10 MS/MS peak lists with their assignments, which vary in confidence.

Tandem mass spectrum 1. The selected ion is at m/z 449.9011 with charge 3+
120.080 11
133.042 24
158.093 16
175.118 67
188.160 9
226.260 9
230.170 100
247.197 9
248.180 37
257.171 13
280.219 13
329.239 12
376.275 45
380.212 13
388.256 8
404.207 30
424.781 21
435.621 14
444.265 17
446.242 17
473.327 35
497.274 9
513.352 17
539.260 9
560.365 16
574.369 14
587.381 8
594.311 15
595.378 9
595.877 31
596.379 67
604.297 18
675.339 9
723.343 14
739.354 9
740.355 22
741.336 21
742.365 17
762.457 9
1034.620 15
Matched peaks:
  376.275 y1 +K[+229.1629]
  257.171 y2(2+) +H
  329.239 b1 +[+229.1629]-V
  444.265 b2 +D
  604.297 b3 +C[+57.0215]
  675.339 b4 +A
  133.042 immonium C(cam)
  230.170 intact tag
Peptide call: [+229.1629]-VDC[+57.0215]AC[+57.0215]HK[+229.1629]
Assignment confidence: 90%
From protein: Histone-lysine N-methyltransferase SETD5 (SETD5, Q9C0A6)

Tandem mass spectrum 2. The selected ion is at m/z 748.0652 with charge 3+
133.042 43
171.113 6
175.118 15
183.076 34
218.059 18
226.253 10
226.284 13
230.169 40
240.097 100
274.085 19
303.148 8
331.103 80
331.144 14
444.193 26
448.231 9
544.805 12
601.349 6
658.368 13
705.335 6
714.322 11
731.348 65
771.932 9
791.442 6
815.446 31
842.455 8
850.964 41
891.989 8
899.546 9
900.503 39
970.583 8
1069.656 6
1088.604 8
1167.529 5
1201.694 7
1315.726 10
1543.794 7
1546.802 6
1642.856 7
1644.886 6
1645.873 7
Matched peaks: -
Peptide call: no reliable match

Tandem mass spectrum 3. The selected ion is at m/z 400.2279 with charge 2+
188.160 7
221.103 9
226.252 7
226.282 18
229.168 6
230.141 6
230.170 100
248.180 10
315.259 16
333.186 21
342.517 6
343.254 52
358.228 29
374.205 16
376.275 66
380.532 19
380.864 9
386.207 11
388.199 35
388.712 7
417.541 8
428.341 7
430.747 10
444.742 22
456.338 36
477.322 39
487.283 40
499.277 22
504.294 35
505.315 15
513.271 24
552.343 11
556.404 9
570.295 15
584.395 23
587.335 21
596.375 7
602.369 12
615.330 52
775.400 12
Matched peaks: -
Peptide call: unassigned

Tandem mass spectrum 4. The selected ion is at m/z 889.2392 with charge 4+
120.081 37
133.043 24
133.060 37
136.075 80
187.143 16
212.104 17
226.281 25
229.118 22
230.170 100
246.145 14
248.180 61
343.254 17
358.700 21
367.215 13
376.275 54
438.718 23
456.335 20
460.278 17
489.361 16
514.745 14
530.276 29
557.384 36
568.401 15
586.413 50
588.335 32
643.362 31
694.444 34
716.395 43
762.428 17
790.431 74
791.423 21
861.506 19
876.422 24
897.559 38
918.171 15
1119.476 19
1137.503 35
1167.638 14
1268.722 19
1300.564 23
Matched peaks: -
Peptide call: unidentified

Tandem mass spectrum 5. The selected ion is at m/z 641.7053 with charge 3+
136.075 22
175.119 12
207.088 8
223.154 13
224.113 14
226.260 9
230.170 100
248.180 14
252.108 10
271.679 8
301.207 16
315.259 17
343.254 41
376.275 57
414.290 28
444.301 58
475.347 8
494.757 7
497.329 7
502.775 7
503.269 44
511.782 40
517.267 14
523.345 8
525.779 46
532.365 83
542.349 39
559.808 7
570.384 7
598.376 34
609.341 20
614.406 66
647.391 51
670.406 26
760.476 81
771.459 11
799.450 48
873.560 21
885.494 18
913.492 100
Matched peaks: -
Peptide call: no confident match

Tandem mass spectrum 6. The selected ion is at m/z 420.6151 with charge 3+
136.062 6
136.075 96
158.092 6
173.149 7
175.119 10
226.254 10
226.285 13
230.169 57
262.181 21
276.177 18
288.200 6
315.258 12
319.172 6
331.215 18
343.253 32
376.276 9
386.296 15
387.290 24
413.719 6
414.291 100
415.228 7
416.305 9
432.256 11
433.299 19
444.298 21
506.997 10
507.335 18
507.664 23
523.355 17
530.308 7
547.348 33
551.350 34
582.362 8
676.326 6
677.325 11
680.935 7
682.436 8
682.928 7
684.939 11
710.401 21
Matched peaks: -
Peptide call: not identified

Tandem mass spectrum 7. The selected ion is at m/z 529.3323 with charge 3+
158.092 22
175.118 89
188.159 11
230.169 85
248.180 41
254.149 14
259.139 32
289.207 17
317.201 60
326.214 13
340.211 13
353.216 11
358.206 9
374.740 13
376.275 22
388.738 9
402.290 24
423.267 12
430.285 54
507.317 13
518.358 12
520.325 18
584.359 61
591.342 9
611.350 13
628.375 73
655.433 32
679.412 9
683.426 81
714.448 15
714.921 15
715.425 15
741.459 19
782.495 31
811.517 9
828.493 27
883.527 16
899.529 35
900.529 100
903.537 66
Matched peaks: -
Peptide call: unknown

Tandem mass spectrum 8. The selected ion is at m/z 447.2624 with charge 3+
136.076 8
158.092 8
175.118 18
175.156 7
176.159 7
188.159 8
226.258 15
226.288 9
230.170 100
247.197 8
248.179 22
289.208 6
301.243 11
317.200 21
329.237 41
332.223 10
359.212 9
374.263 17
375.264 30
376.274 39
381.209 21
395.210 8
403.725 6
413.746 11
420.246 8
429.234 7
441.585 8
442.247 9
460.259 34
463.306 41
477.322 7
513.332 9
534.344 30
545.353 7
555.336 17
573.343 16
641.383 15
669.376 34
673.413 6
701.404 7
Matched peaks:
  376.274 y1 +K[+229.1629]
  463.306 y2 +S
  534.344 y3 +A
  329.237 b1 +[+229.1629]-V
  555.336 b3 +PE
  669.376 b4 +N
  403.725 b5(2+) +H
  395.210 b5-NH3(2+)
  301.243 a1
  641.383 a4
  441.585 prec-NH3(3+)
  230.170 intact tag
Peptide call: [+229.1629]-VPENHASK[+229.1629]
Assignment confidence: 90%
From protein: Nuclear receptor corepressor 1 (NCOR1, O75376)

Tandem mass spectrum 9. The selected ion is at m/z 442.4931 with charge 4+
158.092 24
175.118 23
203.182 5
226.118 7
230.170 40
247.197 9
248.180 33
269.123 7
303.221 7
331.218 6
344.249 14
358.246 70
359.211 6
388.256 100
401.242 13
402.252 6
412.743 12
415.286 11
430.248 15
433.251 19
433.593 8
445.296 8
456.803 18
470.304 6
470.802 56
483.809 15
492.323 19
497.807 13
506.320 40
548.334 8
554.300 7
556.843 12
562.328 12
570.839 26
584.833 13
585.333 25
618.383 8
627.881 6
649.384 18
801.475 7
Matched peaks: -
Peptide call: no peptide assigned

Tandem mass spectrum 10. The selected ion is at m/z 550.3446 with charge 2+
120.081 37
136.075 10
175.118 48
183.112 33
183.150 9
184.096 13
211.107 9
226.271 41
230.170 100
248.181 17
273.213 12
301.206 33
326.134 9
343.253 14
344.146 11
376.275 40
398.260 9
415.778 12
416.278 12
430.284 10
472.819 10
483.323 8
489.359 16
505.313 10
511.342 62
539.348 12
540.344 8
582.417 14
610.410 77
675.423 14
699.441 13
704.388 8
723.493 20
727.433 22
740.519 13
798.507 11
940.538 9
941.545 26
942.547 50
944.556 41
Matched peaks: -
Peptide call: no reliable match

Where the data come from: Sample: Homo sapiens. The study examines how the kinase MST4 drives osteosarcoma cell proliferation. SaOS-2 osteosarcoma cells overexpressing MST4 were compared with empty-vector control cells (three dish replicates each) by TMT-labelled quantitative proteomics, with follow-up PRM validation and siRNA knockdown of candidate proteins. Experimental condition: strain: SaOS-2; material: osteosarcoma cells; tmt mix: MST4 overexpression and empty vector control, three replicates each. The proteins were cleaved with trypsin. These are HCD spectra acquired on Orbitrap Fusion.